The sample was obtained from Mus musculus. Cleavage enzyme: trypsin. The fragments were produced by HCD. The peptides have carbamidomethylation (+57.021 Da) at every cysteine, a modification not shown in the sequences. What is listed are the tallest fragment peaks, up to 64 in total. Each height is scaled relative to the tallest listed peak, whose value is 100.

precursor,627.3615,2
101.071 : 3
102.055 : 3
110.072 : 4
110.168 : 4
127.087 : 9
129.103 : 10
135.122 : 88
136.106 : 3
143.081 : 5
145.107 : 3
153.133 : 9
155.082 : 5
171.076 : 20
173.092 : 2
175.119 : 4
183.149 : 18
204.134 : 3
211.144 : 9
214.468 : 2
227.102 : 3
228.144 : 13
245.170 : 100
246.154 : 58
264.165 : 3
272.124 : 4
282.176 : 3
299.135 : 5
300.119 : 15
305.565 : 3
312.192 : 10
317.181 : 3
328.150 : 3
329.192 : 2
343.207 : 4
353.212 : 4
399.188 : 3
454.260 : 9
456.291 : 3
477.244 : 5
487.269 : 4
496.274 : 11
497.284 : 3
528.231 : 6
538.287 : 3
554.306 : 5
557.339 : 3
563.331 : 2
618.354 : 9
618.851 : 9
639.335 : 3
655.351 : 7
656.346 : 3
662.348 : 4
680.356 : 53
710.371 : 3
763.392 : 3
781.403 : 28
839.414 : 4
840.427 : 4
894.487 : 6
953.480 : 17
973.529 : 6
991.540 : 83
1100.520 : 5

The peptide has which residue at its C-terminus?
K = lysine.

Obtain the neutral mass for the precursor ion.
Neutral mass = 2 × (m/z − 1.00728) = 1252.708 Da.

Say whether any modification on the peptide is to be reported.
Yes, as follows: a heavy SILAC label on K2 and a heavy SILAC label on K11.

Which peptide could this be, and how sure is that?
#1 QK[+6.0201]PITPETAEK[+6.0201]	high

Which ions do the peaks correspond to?
101.071 = a(1) | 102.055 = imm. E | 135.122 = y(1)-H2O | 136.106 = y(1)-NH3 | 153.133 = y(1) | 155.082 = internal TA-H2O | 173.092 = internal TA | 183.149 = internal PI-CO | 211.144 = internal PI | 227.102 = internal PE | 245.170 = b(2)-H2O | 246.154 = b(2)-NH3 | 264.165 = y(2)-H2O | 282.176 = y(2) | 312.192 = internal PIT | 328.150 = internal TPE | 343.207 = b(3)-NH3 | 353.212 = y(3) | 399.188 = internal PETA | 454.260 = y(4) | 456.291 = b(4)-NH3 | 487.269 = y(9)-H2O++ | 496.274 = y(9)++ | 528.231 = internal PETAE | 538.287 = internal PITPE | 557.339 = b(5)-NH3 | 563.331 = y(10)++ | 618.354 = p-H2O++ | 618.851 = p-NH3++ | 639.335 = internal PITPET | 662.348 = y(6)-H2O | 680.356 = y(6) | 763.392 = y(7)-H2O | 781.403 = y(7) | 894.487 = y(8) | 973.529 = y(9)-H2O | 991.540 = y(9)